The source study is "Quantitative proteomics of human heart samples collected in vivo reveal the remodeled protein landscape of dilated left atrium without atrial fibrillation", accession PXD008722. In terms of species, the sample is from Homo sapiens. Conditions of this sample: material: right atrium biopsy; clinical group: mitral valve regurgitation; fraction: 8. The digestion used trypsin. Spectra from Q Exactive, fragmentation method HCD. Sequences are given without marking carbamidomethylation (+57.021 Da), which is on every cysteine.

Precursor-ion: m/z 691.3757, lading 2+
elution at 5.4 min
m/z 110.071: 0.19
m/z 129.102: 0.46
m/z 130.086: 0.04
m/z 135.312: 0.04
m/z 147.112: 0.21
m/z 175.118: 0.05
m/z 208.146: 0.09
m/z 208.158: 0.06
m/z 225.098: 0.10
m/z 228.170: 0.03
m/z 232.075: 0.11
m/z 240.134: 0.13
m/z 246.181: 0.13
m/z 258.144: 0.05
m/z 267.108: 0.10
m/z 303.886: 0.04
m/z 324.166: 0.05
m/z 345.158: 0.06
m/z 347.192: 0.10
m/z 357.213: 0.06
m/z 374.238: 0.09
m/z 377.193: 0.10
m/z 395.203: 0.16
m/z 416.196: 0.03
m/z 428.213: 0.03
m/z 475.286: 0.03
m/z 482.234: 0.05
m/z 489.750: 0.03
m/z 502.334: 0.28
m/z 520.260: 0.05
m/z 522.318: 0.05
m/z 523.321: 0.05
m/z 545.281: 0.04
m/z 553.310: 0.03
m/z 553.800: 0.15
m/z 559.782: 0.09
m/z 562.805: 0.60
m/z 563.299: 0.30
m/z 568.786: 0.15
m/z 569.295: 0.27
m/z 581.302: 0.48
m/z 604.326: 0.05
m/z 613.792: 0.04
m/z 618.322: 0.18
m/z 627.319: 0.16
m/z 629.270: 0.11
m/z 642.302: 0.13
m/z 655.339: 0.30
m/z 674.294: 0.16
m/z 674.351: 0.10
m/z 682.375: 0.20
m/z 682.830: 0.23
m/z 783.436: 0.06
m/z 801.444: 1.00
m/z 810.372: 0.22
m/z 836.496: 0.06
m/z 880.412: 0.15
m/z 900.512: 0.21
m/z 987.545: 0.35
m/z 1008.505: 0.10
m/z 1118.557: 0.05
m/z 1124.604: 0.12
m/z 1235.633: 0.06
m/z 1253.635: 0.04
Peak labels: 147.112 = y1, 246.181 = y2, 374.238 = y3, 502.334 = y4, 801.444 = y7, 900.512 = y8, 987.545 = y9, 1124.604 = y10, 562.805 = y10^2, 1253.635 = y11, 258.144 = b2, 395.203 = b3, 482.234 = b4, 581.302 = b5, 880.412 = b8, 1008.505 = b9, 568.786 = b10^2, 1235.633 = b11, 618.322 = b11^2, 129.102 = y1-H2O, 130.086 = y1-NH3, 228.170 = y2-H2O, 357.213 = y3-NH3, 783.436 = y7-H2O, 553.800 = y10-H2O^2, 240.134 = b2-H2O, 377.193 = b3-H2O, 1118.557 = b10-H2O, 559.782 = b10-H2O^2, 553.310 = a5, 682.375 = p-H2O^2, 225.098 = internal HS, 267.108 = internal EH, 324.166 = internal HSV, 428.213 = internal PSDK, 655.339 = internal PSDKQV, 110.071 = immonium H
Candidate: KEHSVPSDKQVK (near certain)
Modifications: none; Share of listed intensity explained: 71%; Protein's organism: Homo sapiens; Precursor neutral mass: 1380.737 Da; Order not shown by the fragments: P6-D8